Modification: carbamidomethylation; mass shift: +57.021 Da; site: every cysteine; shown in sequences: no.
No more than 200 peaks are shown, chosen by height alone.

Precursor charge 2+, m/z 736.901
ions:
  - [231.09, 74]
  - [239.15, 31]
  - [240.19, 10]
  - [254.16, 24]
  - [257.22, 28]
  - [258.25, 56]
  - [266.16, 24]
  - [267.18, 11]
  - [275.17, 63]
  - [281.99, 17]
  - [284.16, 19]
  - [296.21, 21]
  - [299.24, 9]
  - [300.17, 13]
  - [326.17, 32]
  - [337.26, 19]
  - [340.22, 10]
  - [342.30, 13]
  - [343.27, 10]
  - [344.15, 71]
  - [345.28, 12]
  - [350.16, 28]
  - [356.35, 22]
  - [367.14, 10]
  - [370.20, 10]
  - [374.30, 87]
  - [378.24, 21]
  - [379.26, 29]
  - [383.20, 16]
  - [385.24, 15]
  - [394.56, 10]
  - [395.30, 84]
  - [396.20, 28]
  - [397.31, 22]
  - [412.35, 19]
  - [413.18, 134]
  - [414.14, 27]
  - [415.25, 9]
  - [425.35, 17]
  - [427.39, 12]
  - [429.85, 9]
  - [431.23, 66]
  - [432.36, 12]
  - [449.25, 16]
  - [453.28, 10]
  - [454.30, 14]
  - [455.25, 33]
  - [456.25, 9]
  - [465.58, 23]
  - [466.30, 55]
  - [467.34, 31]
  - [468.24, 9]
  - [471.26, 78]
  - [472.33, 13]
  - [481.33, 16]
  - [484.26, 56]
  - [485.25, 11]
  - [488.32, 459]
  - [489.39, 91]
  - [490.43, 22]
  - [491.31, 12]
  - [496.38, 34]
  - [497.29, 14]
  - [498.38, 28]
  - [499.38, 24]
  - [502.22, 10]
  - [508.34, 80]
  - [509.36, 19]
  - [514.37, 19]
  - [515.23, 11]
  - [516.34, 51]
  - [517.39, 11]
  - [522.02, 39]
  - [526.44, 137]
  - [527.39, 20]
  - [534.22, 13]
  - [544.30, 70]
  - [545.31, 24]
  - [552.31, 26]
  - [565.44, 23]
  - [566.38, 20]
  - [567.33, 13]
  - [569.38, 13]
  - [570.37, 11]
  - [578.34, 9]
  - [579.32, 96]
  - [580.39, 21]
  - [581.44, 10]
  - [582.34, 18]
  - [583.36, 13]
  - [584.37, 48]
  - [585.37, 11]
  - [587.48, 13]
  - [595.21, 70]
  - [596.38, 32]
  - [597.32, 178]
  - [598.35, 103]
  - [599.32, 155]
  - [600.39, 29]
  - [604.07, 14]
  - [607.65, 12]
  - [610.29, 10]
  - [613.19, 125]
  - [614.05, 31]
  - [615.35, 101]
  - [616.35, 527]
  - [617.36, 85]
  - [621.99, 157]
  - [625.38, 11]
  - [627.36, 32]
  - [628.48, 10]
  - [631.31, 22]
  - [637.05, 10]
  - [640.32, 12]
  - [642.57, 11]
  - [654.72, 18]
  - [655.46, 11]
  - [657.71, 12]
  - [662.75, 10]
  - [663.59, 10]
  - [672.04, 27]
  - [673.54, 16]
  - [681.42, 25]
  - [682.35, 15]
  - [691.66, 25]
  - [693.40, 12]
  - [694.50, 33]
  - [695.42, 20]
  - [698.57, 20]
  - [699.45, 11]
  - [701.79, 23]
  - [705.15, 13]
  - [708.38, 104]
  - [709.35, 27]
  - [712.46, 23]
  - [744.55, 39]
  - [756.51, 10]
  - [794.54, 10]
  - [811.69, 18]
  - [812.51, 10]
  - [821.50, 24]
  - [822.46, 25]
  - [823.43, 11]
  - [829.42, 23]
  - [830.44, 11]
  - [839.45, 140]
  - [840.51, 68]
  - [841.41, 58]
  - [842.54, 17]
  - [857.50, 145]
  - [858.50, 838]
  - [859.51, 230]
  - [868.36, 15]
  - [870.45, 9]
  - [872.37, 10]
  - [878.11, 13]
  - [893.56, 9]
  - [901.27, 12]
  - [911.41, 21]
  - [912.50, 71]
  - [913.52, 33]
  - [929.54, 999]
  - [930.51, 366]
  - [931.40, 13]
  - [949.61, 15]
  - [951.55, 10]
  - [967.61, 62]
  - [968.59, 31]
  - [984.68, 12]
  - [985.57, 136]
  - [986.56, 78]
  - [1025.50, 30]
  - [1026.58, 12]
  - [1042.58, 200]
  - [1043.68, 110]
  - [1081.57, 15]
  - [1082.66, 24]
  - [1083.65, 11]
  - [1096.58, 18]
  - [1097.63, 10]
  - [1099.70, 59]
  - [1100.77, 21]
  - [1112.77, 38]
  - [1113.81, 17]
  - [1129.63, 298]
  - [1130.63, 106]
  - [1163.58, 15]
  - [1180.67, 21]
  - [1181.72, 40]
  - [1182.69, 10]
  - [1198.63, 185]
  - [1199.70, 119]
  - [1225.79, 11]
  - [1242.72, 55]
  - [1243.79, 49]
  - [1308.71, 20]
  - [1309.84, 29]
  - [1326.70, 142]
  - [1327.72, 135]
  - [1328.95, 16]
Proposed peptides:
1. TELSLAELQNVQK [99%]
Theoretical neutral mass: 1471.7882 Da
Matched intensity: 69%
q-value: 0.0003
Organism: Mesomycoplasma hyopneumoniae
Order not shown by the fragments: T1-E2, E7-L8
Annotation: 929.54 y8, 858.50 y7, 616.35 y5, 488.32 y4, 930.51 y8 iso1, 1129.63 y10, 859.51 y7 iso1, 1042.58 y9, 1198.63 b11, 597.32 b6-H2O, 621.99 y11(2+), 599.32 y5-NH3, 857.50 b8, 1326.70 b12, 839.45 b8-H2O, 526.44 b5-H2O, 985.57 b9, 1327.72 b12 iso1, 413.18 b4-H2O, 1199.70 b11 iso1, 1043.68 y9 iso1, 1130.63 y10 iso1, 615.35 b6, 489.39 y4 iso1, 374.30 y3, 617.36 y5 iso1, 471.26 y4-NH3, 986.56 b9 iso1, 231.09 b2, 344.15 b3, 912.50 y8-NH3, 544.30 b5, 431.23 b4, 275.17 y2, 967.61 b9-H2O, 1099.70 b10, 258.25 y2-NH3, 1242.72 y11, 516.34 a5, 1243.79 y11 iso1, 913.52 y8-NH3 iso1, 326.17 b3-H2O, 600.39 y5-NH3 iso1, 257.22 y2-H2O, 414.14 b4-H2O iso1, 545.31 b5 iso1, 712.46 y6-NH3, 1100.77 b10 iso1, 1180.67 b11-H2O, 527.39 b5-H2O iso1, 1308.71 b12-H2O, 472.33 y4-NH3 iso1, 432.36 b4 iso1

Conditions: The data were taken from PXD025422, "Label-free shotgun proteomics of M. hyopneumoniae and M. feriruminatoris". Species listed for the study: Mesomycoplasma hyopneumoniae 232 and Mycoplasma feriruminatoris. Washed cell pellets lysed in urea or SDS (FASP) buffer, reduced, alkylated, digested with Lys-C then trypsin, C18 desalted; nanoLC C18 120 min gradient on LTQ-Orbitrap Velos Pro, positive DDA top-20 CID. Sample details: strain: 232; material: cells; medium: Hayflick medium without glucose with 0.5% sodium pyruvate; time: 48 h growth. The proteins underwent trypsin digestion. These are CID spectra acquired on LTQ Orbitrap Velos. Expect fragment mass errors of up to 0.5 m/z.